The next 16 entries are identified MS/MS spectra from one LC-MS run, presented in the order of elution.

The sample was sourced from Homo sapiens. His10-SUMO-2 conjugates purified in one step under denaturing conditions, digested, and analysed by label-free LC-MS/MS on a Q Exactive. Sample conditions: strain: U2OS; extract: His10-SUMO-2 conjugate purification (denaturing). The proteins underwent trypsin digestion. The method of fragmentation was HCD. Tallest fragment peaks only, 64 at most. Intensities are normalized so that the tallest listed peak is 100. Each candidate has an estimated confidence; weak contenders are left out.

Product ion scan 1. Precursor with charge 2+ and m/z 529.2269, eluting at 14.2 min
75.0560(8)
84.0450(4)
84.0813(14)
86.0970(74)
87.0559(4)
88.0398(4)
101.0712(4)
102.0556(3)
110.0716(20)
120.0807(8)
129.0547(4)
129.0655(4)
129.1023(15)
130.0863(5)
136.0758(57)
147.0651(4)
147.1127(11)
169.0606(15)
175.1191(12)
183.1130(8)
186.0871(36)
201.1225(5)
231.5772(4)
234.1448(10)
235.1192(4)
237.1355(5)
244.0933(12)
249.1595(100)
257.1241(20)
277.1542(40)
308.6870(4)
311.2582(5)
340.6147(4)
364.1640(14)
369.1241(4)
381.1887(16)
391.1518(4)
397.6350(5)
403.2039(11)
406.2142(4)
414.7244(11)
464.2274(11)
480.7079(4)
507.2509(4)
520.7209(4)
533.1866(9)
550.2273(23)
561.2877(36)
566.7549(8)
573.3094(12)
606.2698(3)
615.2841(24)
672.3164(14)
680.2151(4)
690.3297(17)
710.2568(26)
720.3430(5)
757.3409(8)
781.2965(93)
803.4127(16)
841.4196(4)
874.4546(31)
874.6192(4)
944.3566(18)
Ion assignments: y1 +K (147.1127), y3 +C[+57.0215]G (364.1640), y5 +GE (550.2273), y6 +C[+57.0215] (710.2568), y7 +A (781.2965), y7²⁺ (391.1518), y8 +Y (944.3566), b2 +LY (277.1542), y1-H2O (129.1023), y1-NH3 (130.0863), a2 (249.1595), immonium E-H2O (84.0450), immonium K-NH3 (84.0813), immonium L/I (86.0970), immonium E (102.0556), immonium Y (136.0758)
Likeliest peptide: LYAC[+57.0215]GEC[+57.0215]GK
Confidence in the match: 99%
Could also be: none found
Formula: C43H68N12O15S2
Backbone bonds with an ion: 6 of 8
Residues the ladder does not order: G5-E6, C7-G8

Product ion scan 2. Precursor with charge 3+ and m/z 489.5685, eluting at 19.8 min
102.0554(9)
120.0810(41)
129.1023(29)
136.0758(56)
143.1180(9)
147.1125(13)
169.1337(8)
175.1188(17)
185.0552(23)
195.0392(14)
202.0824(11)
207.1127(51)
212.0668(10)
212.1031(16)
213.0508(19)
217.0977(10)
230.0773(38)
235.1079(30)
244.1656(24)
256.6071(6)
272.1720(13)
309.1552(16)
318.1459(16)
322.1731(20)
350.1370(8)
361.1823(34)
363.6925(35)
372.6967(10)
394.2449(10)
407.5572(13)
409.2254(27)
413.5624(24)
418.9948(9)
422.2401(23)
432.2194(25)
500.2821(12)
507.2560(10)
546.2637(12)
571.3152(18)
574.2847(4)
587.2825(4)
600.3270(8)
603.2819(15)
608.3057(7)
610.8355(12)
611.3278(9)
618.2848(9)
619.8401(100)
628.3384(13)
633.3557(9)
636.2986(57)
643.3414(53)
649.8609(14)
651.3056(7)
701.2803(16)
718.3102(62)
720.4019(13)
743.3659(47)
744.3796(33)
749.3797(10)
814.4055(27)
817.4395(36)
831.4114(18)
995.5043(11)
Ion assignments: y1 +R (175.1188), y3 +GE (361.1823), y4 +A (432.2194), y5 +N (546.2637), y6 +G (603.2819), y7 +N[+0.9840] (718.3102), b5 (507.2560), b6 +E (636.2986), b7 +L (749.3797), y7-NH3 (701.2803), b6-H2O (618.2848), a6 (608.3057), int. YGE (350.1370), immonium E (102.0554), immonium Y (136.0758)
Likeliest peptide: KTGYGELN[+0.9840]GNAGER
Confidence in the match: 99%
Could also be: none found
Formula: C60H95N19O24
Backbone bonds with an ion: 8 of 13
Residues the ladder does not order: K1-G5, G12-E13

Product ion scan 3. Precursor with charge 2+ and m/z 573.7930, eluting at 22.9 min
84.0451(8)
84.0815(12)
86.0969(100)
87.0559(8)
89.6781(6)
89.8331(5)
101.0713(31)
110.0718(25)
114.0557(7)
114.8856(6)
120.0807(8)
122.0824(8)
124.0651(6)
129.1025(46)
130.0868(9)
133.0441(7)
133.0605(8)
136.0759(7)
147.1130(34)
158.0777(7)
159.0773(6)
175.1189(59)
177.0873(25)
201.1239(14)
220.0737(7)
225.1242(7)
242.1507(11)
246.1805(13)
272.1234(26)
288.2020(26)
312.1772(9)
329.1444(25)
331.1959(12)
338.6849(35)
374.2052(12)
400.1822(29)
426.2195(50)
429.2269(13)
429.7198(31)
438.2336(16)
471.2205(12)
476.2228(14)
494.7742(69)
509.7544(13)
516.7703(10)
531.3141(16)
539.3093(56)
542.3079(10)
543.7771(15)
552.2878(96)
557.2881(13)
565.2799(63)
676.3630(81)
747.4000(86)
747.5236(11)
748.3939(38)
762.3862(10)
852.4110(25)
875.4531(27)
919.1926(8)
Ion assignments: y1 +R (175.1189), y2 +H (312.1772), y3 +N (426.2195), y4 +I (539.3093), y5 +H (676.3630), y5²⁺ (338.6849), y6 +A (747.4000), y6²⁺ (374.2052), y7 +Q (875.4531), y7²⁺ (438.2336), y8²⁺ +L (494.7742), b2 +[+43.0058]-DL (272.1234), b3 +Q (400.1822), b4 +A (471.2205), y7-NH3²⁺ (429.7198), parent-NH3²⁺ (565.2799), int. LQ (242.1507), immonium Q-NH3 (84.0451), immonium L/I (86.0969), immonium N (87.0559), immonium Q (101.0713), immonium H (110.0718)
Likeliest peptide: [+43.0058]-DLQAHINHR
Confidence in the match: 99%
Could also be: none found
Formula: C47H75N19O15
Backbone bonds with an ion: 8 of 8
Residues the ladder does not order: none

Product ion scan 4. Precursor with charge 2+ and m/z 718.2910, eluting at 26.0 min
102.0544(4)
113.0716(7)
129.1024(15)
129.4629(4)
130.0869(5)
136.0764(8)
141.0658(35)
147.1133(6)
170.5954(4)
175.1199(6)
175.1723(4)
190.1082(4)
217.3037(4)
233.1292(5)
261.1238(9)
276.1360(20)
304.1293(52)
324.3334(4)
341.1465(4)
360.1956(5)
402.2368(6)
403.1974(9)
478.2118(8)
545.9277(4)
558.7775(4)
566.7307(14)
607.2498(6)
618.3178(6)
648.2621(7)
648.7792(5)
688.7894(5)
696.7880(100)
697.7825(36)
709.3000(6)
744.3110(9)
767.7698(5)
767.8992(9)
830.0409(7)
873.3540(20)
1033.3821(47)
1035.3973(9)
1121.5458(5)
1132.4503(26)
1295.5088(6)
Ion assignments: y1 +K (147.1133), y4 +GC[+57.0215]N (478.2118), y5 +E (607.2498), y6 +H (744.3110), y7 +E (873.3540), y8 +C[+57.0215] (1033.3821), y9 +V (1132.4503), y9²⁺ (566.7307), y10 +Y (1295.5088), y10²⁺ (648.2621), b1 +[+43.0058]-P (141.0658), b2 +Y (304.1293), b3 +V (403.1974), y1-H2O (129.1024), y1-NH3 (130.0869), a1 (113.0716), a2 (276.1360), immonium E (102.0544), immonium Y (136.0764)
Likeliest peptide: [+43.0058]-PYVC[+57.0215]EHEGC[+57.0215]NK
Confidence in the match: 99%
Could also be: none found
Formula: C58H86N18O21S2
Backbone bonds with an ion: 8 of 10
Residues the ladder does not order: G8-N10

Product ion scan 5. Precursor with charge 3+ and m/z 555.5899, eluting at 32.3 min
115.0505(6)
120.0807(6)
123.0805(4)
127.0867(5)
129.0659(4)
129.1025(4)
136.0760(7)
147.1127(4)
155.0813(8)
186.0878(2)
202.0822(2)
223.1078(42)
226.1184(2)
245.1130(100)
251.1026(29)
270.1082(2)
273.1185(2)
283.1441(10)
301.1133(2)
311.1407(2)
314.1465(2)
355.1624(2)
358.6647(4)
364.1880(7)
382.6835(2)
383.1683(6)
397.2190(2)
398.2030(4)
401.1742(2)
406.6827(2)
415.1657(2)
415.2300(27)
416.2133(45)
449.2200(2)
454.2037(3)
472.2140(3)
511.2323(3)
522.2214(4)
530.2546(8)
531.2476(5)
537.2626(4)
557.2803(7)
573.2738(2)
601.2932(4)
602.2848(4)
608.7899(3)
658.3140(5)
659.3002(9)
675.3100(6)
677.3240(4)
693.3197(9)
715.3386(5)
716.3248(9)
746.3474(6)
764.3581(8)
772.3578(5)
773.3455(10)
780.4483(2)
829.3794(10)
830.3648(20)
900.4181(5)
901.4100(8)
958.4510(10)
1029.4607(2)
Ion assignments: y1 +K (147.1127), y4 +PGN[+0.9840] (416.2133), y5 +D (531.2476), y6 +A (602.2848), y7 +G (659.3002), y8 +G (716.3248), y8²⁺ (358.6647), y9 +G (773.3455), y10 +G (830.3648), y11 +A (901.4100), y13 +GA (1029.4607), b2 +SY (251.1026), b3 +L (364.1880), b8 (693.3197), b9 +A (764.3581), y1-H2O (129.1025), y2-NH3 (245.1130), y4-H2O (398.2030), y10-H2O²⁺ (406.6827), b8-H2O (675.3100), b9-H2O (746.3474), a2 (223.1078), int. GG (115.0505), int. PG-CO (127.0867), int. GA (129.0659), int. PG (155.0813), int. GGA (186.0878), int. SGG (202.0822), int. DPG (270.1082), int. SGGA (273.1185), int. GGAD (301.1133), immonium Y (136.0760)
Likeliest peptide: SYLSGGAGAAGGGGADPGN[+0.9840]K
Confidence in the match: 98%
Could also be: none found
Formula: C68H105N21O28
Backbone bonds with an ion: 13 of 19
Residues the ladder does not order: S1-Y2, S4-A7, P17-N19

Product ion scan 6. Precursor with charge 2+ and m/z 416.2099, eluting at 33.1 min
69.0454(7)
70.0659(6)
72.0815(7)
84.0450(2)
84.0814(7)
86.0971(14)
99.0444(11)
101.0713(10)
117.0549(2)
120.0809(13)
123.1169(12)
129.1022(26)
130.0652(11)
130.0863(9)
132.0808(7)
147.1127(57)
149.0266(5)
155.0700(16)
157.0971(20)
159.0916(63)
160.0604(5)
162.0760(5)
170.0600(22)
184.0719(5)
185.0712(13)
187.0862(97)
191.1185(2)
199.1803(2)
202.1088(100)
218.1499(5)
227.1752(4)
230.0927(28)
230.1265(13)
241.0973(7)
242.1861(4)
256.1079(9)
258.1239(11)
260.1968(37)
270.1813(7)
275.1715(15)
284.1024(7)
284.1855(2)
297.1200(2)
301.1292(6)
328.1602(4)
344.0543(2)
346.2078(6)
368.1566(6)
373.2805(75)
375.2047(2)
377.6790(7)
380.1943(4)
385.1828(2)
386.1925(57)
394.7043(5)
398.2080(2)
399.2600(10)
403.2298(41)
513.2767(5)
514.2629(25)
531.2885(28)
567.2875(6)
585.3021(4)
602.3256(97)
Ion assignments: y1 +K (147.1127), y2 +A (218.1499), y3 +G (275.1715), y4 +A (346.2078), y5 +G (403.2298), y6 +Q (531.2885), y7 +A (602.3256), b1 +[+43.0058]-W (230.0927), b2 +A (301.1292), y1-H2O (129.1022), y1-NH3 (130.0863), y6-NH3 (514.2629), y7-NH3 (585.3021), int. AQGA (328.1602), immonium Q-NH3 (84.0450), immonium K-NH3 (84.0814), immonium Q (101.0713), immonium W (159.0916)
Likeliest peptide: [+43.0058]-WAQGAGAK
Confidence in the match: 99%
Could also be: none found
Formula: C36H54N12O11
Backbone bonds with an ion: 7 of 7
Residues the ladder does not order: none

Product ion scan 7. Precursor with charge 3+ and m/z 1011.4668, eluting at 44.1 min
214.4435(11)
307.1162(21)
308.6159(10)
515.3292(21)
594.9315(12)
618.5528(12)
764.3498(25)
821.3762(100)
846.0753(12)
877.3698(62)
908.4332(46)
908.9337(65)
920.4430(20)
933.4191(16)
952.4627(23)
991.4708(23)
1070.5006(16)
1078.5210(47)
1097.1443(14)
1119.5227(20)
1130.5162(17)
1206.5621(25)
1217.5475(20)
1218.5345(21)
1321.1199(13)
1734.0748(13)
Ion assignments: y8 (764.3498), y9 +G (821.3762), y10 +V (920.4430), y11 +A (991.4708), y13 +GA (1119.5227), y14 +S (1206.5621), y20²⁺ (908.4332), y24²⁺ (1078.5210), b10 (877.3698), b13 +PGV (1130.5162), b14 +S (1217.5475), y20²⁺+i (908.9337)
Likeliest peptide: YSAAPDSGGAPGVSPGQQQASGAAVGGSSAGETR
Confidence in the match: 90%
Could also be: none found
Formula: C123H194N40O50
Backbone bonds with an ion: 9 of 33
Residues the ladder does not order: Y1-A10, P11-V13, P15-A20, G22-A23, G27-R34

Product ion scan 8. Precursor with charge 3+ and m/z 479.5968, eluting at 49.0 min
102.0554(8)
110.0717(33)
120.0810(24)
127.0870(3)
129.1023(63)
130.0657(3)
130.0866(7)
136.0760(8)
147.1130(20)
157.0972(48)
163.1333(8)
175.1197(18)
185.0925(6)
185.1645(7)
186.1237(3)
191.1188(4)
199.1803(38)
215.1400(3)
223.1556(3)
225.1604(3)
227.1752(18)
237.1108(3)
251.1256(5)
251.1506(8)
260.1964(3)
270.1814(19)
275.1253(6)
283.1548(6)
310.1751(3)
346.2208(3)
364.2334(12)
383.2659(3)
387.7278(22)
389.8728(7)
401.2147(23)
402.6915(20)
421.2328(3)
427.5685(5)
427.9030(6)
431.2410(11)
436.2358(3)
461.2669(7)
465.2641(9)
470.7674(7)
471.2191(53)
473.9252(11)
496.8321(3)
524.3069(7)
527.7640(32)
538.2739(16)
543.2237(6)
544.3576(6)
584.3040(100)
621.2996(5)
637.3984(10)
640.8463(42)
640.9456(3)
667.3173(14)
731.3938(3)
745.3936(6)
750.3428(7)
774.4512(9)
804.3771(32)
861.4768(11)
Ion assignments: y1 +R (175.1197), y3 +PE (401.2147), y4 +H (538.2739), y5 +E (667.3173), y6 +H (804.3771), y6²⁺ (402.6915), y7²⁺ +H (471.2191), y8²⁺ +L (527.7640), y9²⁺ +L (584.3040), y9³⁺ (389.8728), y10²⁺ +I (640.8463), y10³⁺ (427.5685), b1 +[+43.0058]-L (157.0972), b2 +I (270.1814), b3 +L (383.2659), a1 (129.1023), parent-NH3³⁺ (473.9252), int. IL-CO (199.1803), int. LH-CO (223.1556), int. IL (227.1752), int. LH (251.1506), int. HH (275.1253), int. LLH (364.2334), immonium E (102.0554), immonium H (110.0717), y10³⁺+i (427.9030)
Likeliest peptide: [+43.0058]-LILLHHEHPER
Confidence in the match: 99%
Could also be: none found
Formula: C64H101N21O17
Backbone bonds with an ion: 9 of 10
Residues the ladder does not order: P9-E10

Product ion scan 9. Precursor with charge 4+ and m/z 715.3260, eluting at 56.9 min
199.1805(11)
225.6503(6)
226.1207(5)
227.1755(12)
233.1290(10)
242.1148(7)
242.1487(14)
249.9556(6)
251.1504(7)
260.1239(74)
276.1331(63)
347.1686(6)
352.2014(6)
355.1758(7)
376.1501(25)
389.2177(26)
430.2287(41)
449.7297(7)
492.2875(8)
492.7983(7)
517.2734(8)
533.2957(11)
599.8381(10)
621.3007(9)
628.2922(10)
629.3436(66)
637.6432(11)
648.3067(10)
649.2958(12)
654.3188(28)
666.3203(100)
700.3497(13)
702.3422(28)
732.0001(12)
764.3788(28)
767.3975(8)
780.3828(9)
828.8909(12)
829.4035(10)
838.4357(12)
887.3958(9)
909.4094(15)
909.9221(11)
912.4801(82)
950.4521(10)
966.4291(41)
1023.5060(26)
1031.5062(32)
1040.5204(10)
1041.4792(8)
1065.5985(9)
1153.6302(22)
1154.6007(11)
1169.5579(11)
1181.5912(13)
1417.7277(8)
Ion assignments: y4 (430.2287), y6 +SH (654.3188), y7 +I (767.3975), y8 +A (838.4357), y11 +SQQ (1181.5912), y13²⁺ +AF (700.3497), y14²⁺ +Q (764.3788), y15²⁺ +E (828.8909), y17²⁺ +DC[+57.0215] (966.4291), b2 +IH (251.1504), b3 +T (352.2014), b6 +AEN (666.3203), b6-H2O (648.3067), b6-NH3 (649.2958), b8-NH3 (909.4094), int. QAF (347.1686), int. PYD (376.1501)
Likeliest peptide: IHTAENPYDC[+57.0215]EQAFSQQAISHPGEK picked at isotope +1
Confidence in the match: 90%
Could also be: none found
Formula: C122H181N35O43S
Backbone bonds with an ion: 12 of 24
Residues the ladder does not order: I1-H2, A4-N6, P7-Y8, D9-C10, A13-F14, S15-Q17, S20-H21, P22-K25

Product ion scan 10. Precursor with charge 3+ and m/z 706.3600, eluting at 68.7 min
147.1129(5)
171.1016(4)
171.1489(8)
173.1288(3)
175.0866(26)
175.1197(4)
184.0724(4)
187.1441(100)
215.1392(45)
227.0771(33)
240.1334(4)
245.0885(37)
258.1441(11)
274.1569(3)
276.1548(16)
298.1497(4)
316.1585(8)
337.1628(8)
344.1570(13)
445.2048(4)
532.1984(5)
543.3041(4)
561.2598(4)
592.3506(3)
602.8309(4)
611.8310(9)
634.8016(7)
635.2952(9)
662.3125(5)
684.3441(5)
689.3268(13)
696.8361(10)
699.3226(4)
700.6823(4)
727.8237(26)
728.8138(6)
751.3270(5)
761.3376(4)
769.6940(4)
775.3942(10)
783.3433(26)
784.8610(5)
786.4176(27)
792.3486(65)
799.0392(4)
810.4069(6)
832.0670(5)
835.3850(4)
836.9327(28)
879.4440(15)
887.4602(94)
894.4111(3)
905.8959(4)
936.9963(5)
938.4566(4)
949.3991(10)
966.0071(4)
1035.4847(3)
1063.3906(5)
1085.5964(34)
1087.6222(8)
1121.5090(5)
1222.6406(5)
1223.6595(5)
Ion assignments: y1 +R (175.1197), y10 (1085.5964), y10²⁺ (543.3041), y11²⁺ +H (611.8310), y14²⁺ +YSV (786.4176), y15²⁺ +T (836.9327), y16²⁺ +T (887.4602), y17²⁺ +V (936.9963), b3 +[+43.0058]-GSG (245.0885), b4 +V (344.1570), b5 +T (445.2048), y11-H2O²⁺ (602.8309), b3-H2O (227.0771), b13-H2O²⁺ (635.2952), parent-NH3³⁺ (700.6823), int. GVT-H2O (240.1334), int. GVT (258.1441)
Likeliest peptide: [+43.0058]-GSGVTTYSVHPGTVQSELVR
Confidence in the match: 90%
Could also be: none found
Formula: C90H145N27O32
Backbone bonds with an ion: 7 of 19
Residues the ladder does not order: G1-G3, Y7-V9, P11-V19

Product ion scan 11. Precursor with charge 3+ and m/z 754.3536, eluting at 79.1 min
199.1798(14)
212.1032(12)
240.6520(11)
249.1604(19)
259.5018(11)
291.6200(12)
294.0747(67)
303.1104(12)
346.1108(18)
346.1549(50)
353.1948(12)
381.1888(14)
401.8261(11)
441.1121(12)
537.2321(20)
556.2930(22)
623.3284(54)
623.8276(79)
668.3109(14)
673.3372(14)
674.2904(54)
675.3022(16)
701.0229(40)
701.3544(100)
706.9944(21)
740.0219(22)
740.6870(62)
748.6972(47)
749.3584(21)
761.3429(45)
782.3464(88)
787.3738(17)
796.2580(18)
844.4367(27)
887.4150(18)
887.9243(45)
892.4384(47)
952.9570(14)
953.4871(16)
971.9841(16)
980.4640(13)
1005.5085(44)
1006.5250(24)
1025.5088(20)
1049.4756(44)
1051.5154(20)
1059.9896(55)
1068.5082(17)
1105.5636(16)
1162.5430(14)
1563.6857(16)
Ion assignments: y4 (537.2321), y5 +H (674.2904), y6 +I (787.3738), y8 +DF (1049.4756), y9 +L (1162.5430), y13 (1563.6857), y13²⁺ (782.3464), y15²⁺ +PL (887.4150), y18²⁺ +C[+57.0215]GK (1059.9896), y18³⁺ (706.9944), b2 +[+43.0058]-VC[+57.0215] (303.1104), int. C[+57.0215]GK (346.1549)
Likeliest peptide: [+43.0058]-VC[+57.0215]GKPLPC[+57.0215]GSLDFIHTC[+57.0215]EK
Confidence in the match: 99%
Could also be: none found
Formula: C96H153N27O30S3
Backbone bonds with an ion: 9 of 18
Residues the ladder does not order: G3-K4, P5-L6, P7-S10, D12-F13, T16-K19

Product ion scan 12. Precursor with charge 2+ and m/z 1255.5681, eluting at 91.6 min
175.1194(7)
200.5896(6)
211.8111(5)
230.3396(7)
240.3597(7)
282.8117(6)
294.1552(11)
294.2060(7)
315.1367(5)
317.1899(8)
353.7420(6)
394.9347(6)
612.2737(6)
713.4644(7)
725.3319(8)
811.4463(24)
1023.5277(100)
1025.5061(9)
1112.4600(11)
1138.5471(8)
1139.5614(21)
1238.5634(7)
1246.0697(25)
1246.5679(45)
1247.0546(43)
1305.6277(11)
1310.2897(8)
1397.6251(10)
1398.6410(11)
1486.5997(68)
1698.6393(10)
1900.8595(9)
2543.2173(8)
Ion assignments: y1 +R (175.1194), y3 +AA (317.1899), y7 (811.4463), y9 +PD (1023.5277), y10 +D (1138.5471), y12 +MQ (1397.6251), b3 +HGV (294.1552), b7 (725.3319), b10 +C[+57.0215]NI (1112.4600), b13 +MQD (1486.5997), parent-H2O²⁺ (1246.0697), parent-NH3²⁺ (1246.5679)
Likeliest peptide: HGVSQTDC[+57.0215]NIMQDPDFSFLAAR picked at isotope +1
Confidence in the match: 90%
Could also be: none found
Formula: C106H161N31O36S2
Backbone bonds with an ion: 8 of 21
Residues the ladder does not order: H1-V3, S4-D7, C8-I10, M11-Q12, P14-D15, F16-L19

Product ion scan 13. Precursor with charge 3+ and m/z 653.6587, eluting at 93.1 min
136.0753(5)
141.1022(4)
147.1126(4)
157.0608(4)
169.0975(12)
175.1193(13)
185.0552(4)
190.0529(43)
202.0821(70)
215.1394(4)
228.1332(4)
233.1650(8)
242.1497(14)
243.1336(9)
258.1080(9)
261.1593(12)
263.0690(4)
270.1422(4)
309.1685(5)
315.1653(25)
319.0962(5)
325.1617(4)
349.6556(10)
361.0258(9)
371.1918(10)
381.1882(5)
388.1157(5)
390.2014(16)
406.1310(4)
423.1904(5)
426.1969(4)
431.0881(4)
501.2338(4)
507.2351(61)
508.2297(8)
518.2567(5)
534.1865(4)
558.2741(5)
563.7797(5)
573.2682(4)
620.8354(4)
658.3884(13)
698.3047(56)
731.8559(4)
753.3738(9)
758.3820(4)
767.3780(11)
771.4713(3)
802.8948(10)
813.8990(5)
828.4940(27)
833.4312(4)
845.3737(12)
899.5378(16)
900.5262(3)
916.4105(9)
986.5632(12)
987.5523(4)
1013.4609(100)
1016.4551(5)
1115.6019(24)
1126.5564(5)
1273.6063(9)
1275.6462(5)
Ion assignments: y1 +R (175.1193), y5 (698.3047), y5²⁺ (349.6556), y6 +F (845.3737), y6²⁺ (423.1904), y7 +A (916.4105), y8 +P (1013.4609), y8²⁺ (507.2351), y9 +L (1126.5564), y9²⁺ (563.7797), y10 +F (1273.6063), y12²⁺ +EI (758.3820), b2 +SN (202.0821), b3 +L (315.1653), y13-NH3²⁺ (813.8990), b2-NH3 (185.0552), b4-NH3 (426.1969), int. PA-CO (141.1022), int. PA (169.0975), int. EI-CO (215.1394), int. NL (228.1332), int. IF-CO (233.1650), int. LQ (242.1497), int. EI (243.1336), int. QE (258.1080), int. IF (261.1593), int. LQE (371.1918), int. EIF (390.2014)
Likeliest peptide: SNLQEIFLPAFPC[+57.0215]HER picked at isotope +1
Confidence in the match: 90%
Could also be: none found
Formula: C88H132N24O25S
Backbone bonds with an ion: 10 of 15
Residues the ladder does not order: S1-N2, E5-I6, P12-E15

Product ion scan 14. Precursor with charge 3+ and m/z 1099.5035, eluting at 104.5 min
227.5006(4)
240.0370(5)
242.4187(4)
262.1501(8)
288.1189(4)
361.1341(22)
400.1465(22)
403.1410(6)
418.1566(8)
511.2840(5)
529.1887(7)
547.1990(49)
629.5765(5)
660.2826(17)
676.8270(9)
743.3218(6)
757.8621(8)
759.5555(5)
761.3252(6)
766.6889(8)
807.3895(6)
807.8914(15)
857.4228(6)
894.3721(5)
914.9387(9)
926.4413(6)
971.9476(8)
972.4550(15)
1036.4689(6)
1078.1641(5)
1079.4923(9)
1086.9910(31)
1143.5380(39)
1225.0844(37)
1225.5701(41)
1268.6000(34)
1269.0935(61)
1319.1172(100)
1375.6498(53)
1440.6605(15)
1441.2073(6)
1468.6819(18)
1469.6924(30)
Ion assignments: y2 +SR (262.1501), y7 (926.4413), y12²⁺ (757.8621), y13²⁺ +V (807.3895), y16²⁺ +DDV (971.9476), y17²⁺ +E (1036.4689), y18²⁺ +T (1086.9910), y19²⁺ +I (1143.5380), y20²⁺ +Y (1225.0844), y21²⁺ +S (1268.6000), y22²⁺ +T (1319.1172), y23²⁺ +I (1375.6498), y25²⁺ +GE (1468.6819), b3 +[+43.0058]-TDT (361.1341), b4 +G (418.1566), b5 +E (547.1990), b6 +I (660.2826), b7 +T (761.3252), b11 (1225.5701), b4-H2O (400.1465), b5-H2O (529.1887), b7-H2O (743.3218), int. TGE (288.1189), y16²⁺+i (972.4550), y21²⁺+i (1269.0935)
Likeliest peptide: [+43.0058]-TDTGEITSYITEDDVVYRPGDC[+57.0215]VYIESR
Confidence in the match: 99%
Could also be: none found
Formula: C140H214N36O54S
Backbone bonds with an ion: 14 of 27
Residues the ladder does not order: T1-T3, D13-V15, Y17-D21, C22-E26, S27-R28

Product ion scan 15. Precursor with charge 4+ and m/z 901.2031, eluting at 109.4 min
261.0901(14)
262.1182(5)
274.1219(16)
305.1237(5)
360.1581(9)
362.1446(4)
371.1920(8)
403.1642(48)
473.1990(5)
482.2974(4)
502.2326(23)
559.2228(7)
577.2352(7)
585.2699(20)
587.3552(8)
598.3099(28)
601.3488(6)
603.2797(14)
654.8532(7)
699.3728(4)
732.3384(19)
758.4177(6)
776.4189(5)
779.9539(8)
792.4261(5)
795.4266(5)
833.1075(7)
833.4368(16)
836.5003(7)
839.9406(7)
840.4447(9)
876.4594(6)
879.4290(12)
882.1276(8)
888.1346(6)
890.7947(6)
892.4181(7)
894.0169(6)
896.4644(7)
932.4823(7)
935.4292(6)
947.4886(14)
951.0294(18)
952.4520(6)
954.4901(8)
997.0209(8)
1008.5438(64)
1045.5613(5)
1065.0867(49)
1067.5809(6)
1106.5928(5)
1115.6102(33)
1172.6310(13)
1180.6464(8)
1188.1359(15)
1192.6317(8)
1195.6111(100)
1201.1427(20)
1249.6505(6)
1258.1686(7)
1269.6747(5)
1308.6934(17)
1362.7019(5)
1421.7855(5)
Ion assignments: y5 (587.3552), y11 (1195.6111), y11²⁺ (598.3099), y12 +I (1308.6934), y12²⁺ (654.8532), y13 +I (1421.7855), y16²⁺ +GAE (839.9406), y18²⁺ +SQ (947.4886), y19²⁺ +V (997.0209), y23²⁺ (1188.1359), y23³⁺ (792.4261), y24²⁺ +Y (1269.6747), y26²⁺ +GE (1362.7019), b2 +[+43.0058]-VM (274.1219), b3 +E (403.1642), b4 +V (502.2326), b5 +T (603.2797), b8 +FQG (935.4292), b5-H2O (585.2699), b6-H2O (732.3384), int. ME (261.0901), int. MEV (360.1581), int. GAEI (371.1920), int. PATLV (482.2974), y16²⁺+i (840.4447)
Likeliest peptide: [+43.0058]-VMEVTFQGEYPATLVSQGAEIIPSGTEHPVFPK
Confidence in the match: 99%
Could also be: none found
Formula: C163H249N39O51S
Backbone bonds with an ion: 15 of 32
Residues the ladder does not order: V1-M2, F6-Q7, P11-L14, S16-Q17, G18-E20, P23-H28, P29-K33

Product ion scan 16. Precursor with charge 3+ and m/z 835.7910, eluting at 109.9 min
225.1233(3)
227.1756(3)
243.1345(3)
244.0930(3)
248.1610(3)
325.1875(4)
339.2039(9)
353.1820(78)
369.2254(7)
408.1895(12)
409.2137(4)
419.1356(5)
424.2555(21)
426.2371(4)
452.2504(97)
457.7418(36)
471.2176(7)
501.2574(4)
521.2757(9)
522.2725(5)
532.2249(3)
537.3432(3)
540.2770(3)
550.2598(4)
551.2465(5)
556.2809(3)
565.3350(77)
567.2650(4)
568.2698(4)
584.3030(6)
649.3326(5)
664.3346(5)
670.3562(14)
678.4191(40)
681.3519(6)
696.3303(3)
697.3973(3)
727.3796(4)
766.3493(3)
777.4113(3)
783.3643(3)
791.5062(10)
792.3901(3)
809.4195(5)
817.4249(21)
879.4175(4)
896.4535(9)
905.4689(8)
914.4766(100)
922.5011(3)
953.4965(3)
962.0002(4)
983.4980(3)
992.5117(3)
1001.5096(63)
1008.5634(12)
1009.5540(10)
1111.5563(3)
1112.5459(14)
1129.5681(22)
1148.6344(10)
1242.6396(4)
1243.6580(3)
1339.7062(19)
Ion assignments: y2 +TK (248.1610), y3 +C[+57.0215] (408.1895), y4 +I (521.2757), y5 +Q (649.3326), y7 +PA (817.4249), y7²⁺ (409.2137), y8 +P (914.4766), y8²⁺ (457.7418), y9 +S (1001.5096), y9²⁺ (501.2574), y10 +Q (1129.5681), y12 +PL (1339.7062), y12²⁺ (670.3562), y13²⁺ +N (727.3796), y16²⁺ +LEN (905.4689), y17²⁺ +L (962.0002), b2 +Q[+0.9840]L (243.1345), y9-H2O (983.4980), y10-H2O (1111.5563), y10-NH3 (1112.5459), y10-H2O²⁺ (556.2809), y17-NH3²⁺ (953.4965), b2-H2O (225.1233), b3-H2O (353.1820), b4-H2O (452.2504), b5-H2O (565.3350), b6-H2O (678.4191), b7-H2O (791.5062), b10-H2O (1148.6344), int. LL (227.1756), int. EN (244.0930), int. NPL (325.1875), int. PLQ (339.2039), int. PLQS (426.2371), int. LENN (471.2176)
Likeliest peptide: Q[+0.9840]LQVLLLENNPLQSPPAQIC[+57.0215]TK
Confidence in the match: 85%
Could also be: QLQVLLLENNPLQSPPAQIC[+57.0215]TK picked at isotope +1, 5%
The 1 Da shift has two readings: isotope or deamidation.
Formula: C110H185N29O35S
Backbone bonds with an ion: 13 of 21
Residues the ladder does not order: Q1-L2, Q3-L5, L7-N9, P11-L12, P16-A17, T21-K22